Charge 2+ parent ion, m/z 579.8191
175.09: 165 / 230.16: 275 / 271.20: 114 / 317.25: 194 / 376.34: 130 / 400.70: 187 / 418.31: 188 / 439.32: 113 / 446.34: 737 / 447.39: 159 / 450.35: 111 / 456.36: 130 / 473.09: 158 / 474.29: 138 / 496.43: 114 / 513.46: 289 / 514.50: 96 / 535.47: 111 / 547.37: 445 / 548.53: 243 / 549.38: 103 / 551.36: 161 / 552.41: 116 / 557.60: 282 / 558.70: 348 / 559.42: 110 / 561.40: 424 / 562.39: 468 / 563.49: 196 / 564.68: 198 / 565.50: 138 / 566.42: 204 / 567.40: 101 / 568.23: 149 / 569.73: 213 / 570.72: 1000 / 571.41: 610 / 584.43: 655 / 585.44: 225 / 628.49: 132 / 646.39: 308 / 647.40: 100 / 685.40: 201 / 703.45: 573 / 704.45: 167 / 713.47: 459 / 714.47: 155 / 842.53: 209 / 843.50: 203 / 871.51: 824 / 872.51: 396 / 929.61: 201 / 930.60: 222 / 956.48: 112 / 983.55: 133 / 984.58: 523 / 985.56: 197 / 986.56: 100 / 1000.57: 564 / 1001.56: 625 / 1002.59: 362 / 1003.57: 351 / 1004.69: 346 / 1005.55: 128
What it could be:
  (tmt)-SEEAGPALR [confident]
PTMs: a TMT 6/10/11-plex tag on the N-terminus
Elemental formula: C46[13C]4H84N13[15N]O17
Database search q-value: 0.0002
Interpreted peaks:
175.09 y1
271.20 y2-NH3
317.25 b1
418.31 a2
439.32 y4-NH3
446.34 b2
447.39 b2 M+1
456.36 y4
513.46 y5
514.50 y5 M+1
547.37 a3
570.72 parent-H2O^2+
584.43 y6
585.44 y6 M+1
646.39 b4
647.40 b4 M+1
685.40 b5-H2O
703.45 b5
704.45 b5 M+1
713.47 y7
714.47 y7 M+1
842.53 y8
871.51 b7
872.51 b7 M+1
984.58 b8
985.56 b8 M+1

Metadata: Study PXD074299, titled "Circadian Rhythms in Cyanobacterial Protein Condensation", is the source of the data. The sample originates from Synechococcus elongatus PCC 7942 = FACHB-805. Sample details: strain: PCC 7942; time: dawn; extract: soluble supernatant fraction. The protein sample was treated with trypsin for digestion. Recorded with CID fragmentation (instrument: Orbitrap Fusion Lumos). Fragment tolerance: 0.5 m/z.